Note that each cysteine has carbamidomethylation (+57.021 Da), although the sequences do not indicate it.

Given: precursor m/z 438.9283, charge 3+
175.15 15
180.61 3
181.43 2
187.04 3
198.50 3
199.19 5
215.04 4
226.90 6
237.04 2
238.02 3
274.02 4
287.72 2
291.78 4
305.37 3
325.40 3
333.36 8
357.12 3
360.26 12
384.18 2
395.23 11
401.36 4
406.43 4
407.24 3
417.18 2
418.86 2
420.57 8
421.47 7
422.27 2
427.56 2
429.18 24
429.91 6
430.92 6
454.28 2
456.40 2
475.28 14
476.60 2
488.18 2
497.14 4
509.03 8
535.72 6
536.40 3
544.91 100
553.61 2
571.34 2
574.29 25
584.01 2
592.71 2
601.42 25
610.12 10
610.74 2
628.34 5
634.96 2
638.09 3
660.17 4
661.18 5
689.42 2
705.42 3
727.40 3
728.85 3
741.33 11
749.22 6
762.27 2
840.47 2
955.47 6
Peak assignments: y9++ = 544.91, y10++ = 601.42, y5 = 574.29, y1 = 175.15, y4 = 475.28, y3 = 360.26, b6 = 741.33, y10-H2O+++ = 395.23, b5 = 610.12, b7++ = 420.57, b8 = 955.47, a2 = 199.19, b4 = 497.14, y6 = 705.42, b7 = 840.47, y5++ = 287.72
Sequences that fit:
#1 LINRIMVDGKR	0.99
Modifications: none
Calculated monoisotopic mass: 1313.7602 Da
Matched intensity: 58%
Organism: Trichococcus patagoniensis
Measured neutral mass: 1313.763 Da

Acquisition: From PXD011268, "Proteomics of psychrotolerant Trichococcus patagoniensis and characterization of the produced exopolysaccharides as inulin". Source species: Trichococcus patagoniensis. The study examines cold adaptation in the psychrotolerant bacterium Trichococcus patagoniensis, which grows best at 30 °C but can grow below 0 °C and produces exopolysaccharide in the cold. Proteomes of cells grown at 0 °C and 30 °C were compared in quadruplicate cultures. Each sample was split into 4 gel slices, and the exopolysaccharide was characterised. Conditions of this sample: strain: DSM 18806T; material: cells; treatment: growth at 0 °C; extract: French press lysate, in-gel tryptic digest; fraction: gel slice d. Proteolysis was carried out with trypsin. Recorded with CID fragmentation (instrument: LTQ Orbitrap). MS2 resolution: low (0.5 m/z tolerance).